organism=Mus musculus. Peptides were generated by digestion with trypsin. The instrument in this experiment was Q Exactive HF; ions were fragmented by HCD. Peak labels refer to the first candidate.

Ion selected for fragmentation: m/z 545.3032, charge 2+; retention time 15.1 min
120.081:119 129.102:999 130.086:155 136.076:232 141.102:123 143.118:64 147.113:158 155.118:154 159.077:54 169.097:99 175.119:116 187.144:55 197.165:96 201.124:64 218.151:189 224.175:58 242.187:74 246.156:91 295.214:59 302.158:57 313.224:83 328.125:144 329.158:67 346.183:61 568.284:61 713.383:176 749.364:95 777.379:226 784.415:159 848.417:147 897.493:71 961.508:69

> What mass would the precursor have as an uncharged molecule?
Result 1088.592 Da; calc: (m/z − 1.00728) × 2.

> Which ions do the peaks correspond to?
129.102,y1-H2O
130.086,y1-NH3
147.113,y1
201.124,y2-NH3
218.151,y2
224.175,b2-H2O
242.187,b2
295.214,b3-H2O
313.224,b3
713.383,y7-CH4SO
777.379,y7
848.417,y8
961.508,y9

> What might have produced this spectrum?
KLAPSLM[Oxidation]DAK - 0.99